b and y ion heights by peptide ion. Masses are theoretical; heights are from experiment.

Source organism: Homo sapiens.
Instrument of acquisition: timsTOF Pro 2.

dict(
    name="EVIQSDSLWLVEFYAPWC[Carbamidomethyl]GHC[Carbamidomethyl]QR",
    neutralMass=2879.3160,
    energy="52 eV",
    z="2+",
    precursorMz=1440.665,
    msms={463.21: (100, "y3"), 872.44: (12, "b8"), 1058.52: (33, "b9"), 1100.45: (27, "y8"), 1171.60: (22, "b10"), 1270.67: (42, "b11")}
)

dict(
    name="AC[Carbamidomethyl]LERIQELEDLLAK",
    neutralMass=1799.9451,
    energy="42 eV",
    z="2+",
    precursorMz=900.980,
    msms={331.23: (61, "y3"), 444.32: (78, "y4"), 559.34: (100, "y5"), 630.30: (47, "b5"), 801.47: (39, "y7"), 871.45: (11, "b7"), 930.51: (10, "y8"), 1000.49: (66, "b8"), 1113.57: (21, "b9"), 1171.66: (24, "y10"), 1242.61: (24, "b10"), 1327.76: (10, "y11"), 1357.64: (11, "b11"), 1470.73: (10, "b12"), 1583.81: (23, "b13"), 1654.85: (10, "b14")}
)

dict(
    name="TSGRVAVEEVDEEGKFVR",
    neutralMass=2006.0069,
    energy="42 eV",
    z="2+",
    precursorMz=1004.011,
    msms={606.37: (37, "y5"), 671.38: (67, "b7"), 800.43: (100, "b8"), 864.46: (37, "y7"), 979.48: (37, "y8")}
)

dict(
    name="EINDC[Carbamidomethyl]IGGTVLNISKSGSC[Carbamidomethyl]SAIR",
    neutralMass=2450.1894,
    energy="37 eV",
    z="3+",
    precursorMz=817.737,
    msms={243.13: (51, "b2"), 347.17: (44, "y6^2+"), 359.24: (22, "y3"), 472.20: (28, "b4"), 483.25: (41, "y9^2+"), 526.76: (65, "y10^2+"), 583.30: (57, "y11^2+"), 606.30: (32, "y5"), 632.23: (55, "b5"), 640.32: (23, "y12^2+"), 693.33: (8, "y6"), 696.87: (55, "y13^2+"), 750.36: (20, "y7"), 796.92: (33, "y15^2+"), 802.34: (9, "b7"), 825.44: (26, "y16^2+"), 837.39: (16, "y8"), 851.43: (17, "b16^2+"), 853.95: (100, "y17^2+"), 859.36: (35, "b8"), 910.49: (33, "y18^2+"), 965.48: (37, "y9"), 990.50: (40, "y19^2+"), 1048.02: (36, "y20^2+"), 1052.52: (8, "y10"), 1105.04: (28, "y21^2+"), 1161.58: (25, "y22^2+"), 1165.60: (11, "y11"), 1279.64: (28, "y12"), 1392.73: (18, "y13"), 1486.72: (8, "b14"), 1491.79: (8, "y14")}
)